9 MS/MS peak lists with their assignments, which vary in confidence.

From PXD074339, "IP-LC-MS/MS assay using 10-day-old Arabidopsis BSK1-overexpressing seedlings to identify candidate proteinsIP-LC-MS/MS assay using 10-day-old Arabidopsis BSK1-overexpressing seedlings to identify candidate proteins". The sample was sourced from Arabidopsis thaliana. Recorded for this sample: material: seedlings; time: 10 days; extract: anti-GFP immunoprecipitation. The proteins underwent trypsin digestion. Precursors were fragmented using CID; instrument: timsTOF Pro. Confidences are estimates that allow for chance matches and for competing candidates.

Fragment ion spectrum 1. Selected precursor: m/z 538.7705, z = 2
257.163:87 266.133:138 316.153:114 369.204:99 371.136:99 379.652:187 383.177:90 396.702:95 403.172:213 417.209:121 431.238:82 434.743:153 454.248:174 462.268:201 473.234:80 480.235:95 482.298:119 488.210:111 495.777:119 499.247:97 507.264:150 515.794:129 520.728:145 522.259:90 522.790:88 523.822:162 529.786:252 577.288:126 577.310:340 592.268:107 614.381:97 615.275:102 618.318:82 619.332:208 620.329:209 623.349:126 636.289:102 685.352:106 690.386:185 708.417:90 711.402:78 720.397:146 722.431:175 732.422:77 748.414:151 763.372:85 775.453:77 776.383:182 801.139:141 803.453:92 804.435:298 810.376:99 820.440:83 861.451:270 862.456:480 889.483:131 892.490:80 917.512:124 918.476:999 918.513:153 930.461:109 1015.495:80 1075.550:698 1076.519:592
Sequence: not identified

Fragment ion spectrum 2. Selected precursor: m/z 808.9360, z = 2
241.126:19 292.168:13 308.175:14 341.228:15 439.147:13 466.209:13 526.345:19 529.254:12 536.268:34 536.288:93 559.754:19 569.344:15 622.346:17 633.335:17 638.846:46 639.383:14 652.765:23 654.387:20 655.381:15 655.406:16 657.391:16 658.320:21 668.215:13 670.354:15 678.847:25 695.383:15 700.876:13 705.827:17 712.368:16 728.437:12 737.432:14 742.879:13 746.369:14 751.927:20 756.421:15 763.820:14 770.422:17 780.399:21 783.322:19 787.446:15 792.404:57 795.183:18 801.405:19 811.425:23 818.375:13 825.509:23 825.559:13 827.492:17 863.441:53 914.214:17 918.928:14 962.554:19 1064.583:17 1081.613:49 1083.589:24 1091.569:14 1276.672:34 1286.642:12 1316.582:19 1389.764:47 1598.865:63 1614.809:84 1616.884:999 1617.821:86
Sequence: NLIK(cam)EVAGQAPYEK
Confidence: tentative, 40%
Peak labels:
341.228	b3
526.345	b4
536.288	y4
638.846	y11^2+
655.381	b5
695.383	y12^2+
737.432	b6-17
751.927	y13^2+
792.404	y7
825.509	b7
863.441	y8
1064.583	b10-17
1081.613	b10
1091.569	y10
1276.672	y11
1389.764	y12
1616.884	precursor

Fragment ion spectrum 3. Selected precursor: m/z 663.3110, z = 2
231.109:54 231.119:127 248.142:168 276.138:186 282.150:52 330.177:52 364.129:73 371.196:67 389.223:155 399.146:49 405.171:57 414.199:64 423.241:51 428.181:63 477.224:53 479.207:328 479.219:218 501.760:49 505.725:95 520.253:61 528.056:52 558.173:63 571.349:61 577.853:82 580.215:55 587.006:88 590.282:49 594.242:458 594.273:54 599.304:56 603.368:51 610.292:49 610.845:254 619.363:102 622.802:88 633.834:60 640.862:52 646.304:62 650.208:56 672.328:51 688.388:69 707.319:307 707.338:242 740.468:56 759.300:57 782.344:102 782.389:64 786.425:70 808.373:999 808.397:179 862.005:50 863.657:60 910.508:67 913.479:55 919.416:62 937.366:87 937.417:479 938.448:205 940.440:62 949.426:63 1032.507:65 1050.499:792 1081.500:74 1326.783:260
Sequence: (cam)-AFLETLDGSC(cam)R
Confidence: fair, 70%
Peak labels:
248.142	a2
276.138	b2
389.223	b3
479.207	y4
590.282	y10-18^2+
594.242	y5
707.319	y6
808.373	y7
937.417	y8
1050.499	y9

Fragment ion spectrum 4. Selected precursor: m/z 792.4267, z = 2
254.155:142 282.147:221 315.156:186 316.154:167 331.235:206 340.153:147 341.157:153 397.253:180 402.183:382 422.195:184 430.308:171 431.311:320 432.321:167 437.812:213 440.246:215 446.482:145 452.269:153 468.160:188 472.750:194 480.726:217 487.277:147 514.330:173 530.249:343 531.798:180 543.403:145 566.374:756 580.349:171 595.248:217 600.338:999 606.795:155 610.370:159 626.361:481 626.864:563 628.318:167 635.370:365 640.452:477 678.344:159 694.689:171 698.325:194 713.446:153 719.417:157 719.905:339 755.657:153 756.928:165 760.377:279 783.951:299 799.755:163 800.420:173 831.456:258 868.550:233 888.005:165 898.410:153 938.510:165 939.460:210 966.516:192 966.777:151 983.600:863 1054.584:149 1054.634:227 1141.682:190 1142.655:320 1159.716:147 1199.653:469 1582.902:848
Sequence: AGWQSADLDPLVIAK
Confidence: fair, 80%
Peak labels:
331.235	y3
430.308	y4
530.249	b5
543.403	y5
626.361	y12-18^2+
626.864	y12-18^2+ 13C
635.370	y12^2+
640.452	y6
719.905	y13-17^2+
756.928	y14^2+
868.550	y8
983.600	y9
1054.634	y10
1141.682	y11

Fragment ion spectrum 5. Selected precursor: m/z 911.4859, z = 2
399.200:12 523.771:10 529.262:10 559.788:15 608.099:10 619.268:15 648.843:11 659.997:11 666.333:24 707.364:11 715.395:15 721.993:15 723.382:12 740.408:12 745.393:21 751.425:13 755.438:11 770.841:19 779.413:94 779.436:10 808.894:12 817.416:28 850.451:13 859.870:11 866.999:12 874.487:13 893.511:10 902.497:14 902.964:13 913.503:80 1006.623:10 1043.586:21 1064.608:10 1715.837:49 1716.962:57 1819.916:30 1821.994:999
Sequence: VKEGDHIIIGQC(cam)RPLS
Confidence: speculative, 25%
Next best: VKEGDHLIIGQC(cam)RPLS [speculative, 25%]
Mass alone cannot separate the I and L versions.
Peak labels (first sequence):
529.262	b5
666.333	b6
745.393	b13-17^2+
779.413	b7
850.451	b15-17^2+
874.487	b8-18
902.497	precursor-18^2+
902.964	precursor-17^2+
1043.586	y9

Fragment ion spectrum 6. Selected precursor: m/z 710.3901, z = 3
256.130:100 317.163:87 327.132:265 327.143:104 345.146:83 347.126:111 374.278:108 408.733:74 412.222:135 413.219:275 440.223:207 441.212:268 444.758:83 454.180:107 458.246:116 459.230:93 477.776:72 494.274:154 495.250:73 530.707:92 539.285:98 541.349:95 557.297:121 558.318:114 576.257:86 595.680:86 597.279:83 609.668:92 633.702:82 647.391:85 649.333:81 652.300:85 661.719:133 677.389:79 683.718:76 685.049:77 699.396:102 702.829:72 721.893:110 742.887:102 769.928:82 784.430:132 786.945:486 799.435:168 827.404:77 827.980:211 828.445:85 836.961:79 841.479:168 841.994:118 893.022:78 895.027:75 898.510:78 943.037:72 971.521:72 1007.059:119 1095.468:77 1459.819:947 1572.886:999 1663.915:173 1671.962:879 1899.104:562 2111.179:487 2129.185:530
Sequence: ETNLVISK(cam)AEVNQGNTVKK
Confidence: speculative, 20%
Next best: ETNLVISKAE(cam)VNQGNTVKK [speculative, 10%]
These differ only in where the modification sits.
Peak labels (first sequence):
327.132	b3-18
345.146	b3
374.278	y3
440.223	b4-18
444.758	y8^2+
539.285	b5-18
557.297	b5
595.680	y16^3+
633.702	y17^3+
721.893	y13-17^2+
786.945	y14^2+
827.980	y15-17^2+
893.022	y16^2+
1459.819	y13
1572.886	y14
1671.962	y15
1899.104	y17
2129.185	precursor

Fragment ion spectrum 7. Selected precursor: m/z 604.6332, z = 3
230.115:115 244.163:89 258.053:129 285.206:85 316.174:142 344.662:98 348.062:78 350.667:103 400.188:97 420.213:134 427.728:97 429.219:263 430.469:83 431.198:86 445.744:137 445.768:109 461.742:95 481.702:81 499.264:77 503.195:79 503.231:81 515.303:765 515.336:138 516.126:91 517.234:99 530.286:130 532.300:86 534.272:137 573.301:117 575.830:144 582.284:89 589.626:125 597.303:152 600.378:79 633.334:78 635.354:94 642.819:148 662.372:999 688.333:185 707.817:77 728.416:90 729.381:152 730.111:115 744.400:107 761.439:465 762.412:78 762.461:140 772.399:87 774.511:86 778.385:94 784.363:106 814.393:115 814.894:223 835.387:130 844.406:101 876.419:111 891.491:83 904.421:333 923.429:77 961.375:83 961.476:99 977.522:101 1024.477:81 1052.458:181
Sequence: K(cam)AGDVC(cam)FSEVFPDRK
Confidence: speculative, 25%
Next best: (cam)-KAGDVC(cam)FSEVFPDRK [speculative, 10%]
These differ only in where the modification sits.
Peak labels (first sequence):
285.206	y2-18
344.662	b6^2+
429.219	b4
445.744	y7^2+
515.303	y4
517.234	b9-18^2+
642.819	y10^2+
662.372	y5
744.400	y6-17
761.439	y6
778.385	y13^2+
835.387	b7
904.421	b8-18
977.522	y8

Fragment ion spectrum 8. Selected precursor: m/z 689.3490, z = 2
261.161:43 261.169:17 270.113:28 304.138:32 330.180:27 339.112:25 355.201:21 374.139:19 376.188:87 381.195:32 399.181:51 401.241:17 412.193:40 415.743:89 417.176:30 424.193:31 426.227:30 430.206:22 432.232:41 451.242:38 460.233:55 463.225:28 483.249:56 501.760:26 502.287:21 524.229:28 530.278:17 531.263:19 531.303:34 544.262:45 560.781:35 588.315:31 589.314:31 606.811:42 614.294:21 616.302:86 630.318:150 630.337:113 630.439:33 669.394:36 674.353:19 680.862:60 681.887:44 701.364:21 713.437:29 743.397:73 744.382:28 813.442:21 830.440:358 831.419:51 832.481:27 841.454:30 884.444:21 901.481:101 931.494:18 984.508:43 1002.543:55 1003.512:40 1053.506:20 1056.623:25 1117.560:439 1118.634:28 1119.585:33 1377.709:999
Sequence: FIDTASIFGH(cam)GR
Confidence: fair, 70%
Peak labels:
261.161	b2
376.188	b3
399.181	internal FGH(cam)
426.227	y3
451.242	y8^2+
483.249	y4
501.760	y9^2+
530.278	b5-18
606.811	y11-18^2+
630.318	y5
743.397	y6
830.440	y7
884.444	y8-17
901.481	y8
984.508	y9-18
1002.543	y9
1117.560	y10
1377.709	precursor

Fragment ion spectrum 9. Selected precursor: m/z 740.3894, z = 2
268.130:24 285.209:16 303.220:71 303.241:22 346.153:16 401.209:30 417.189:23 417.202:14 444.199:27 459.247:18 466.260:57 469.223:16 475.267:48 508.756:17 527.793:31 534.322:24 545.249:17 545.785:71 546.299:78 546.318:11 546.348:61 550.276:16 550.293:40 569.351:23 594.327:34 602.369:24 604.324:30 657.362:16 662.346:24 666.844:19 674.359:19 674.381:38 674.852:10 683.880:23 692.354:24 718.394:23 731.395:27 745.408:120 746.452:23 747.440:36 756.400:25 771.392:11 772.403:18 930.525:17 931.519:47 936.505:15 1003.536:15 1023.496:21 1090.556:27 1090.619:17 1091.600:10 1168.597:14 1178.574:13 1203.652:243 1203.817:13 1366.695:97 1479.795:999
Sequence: LYIC(cam)K(cam)AQAGDKR
Confidence: good, 90%
Peak labels:
285.209	y2-18
303.220	y2
401.209	y3-17
475.267	y4
545.785	y9^2+
546.299	y5
550.276	b4
674.359	y6
674.852	y11-18^2+
731.395	precursor-18^2+
745.408	y7
930.525	y8
1090.556	y9
1203.652	y10
1366.695	y11
1479.795	precursor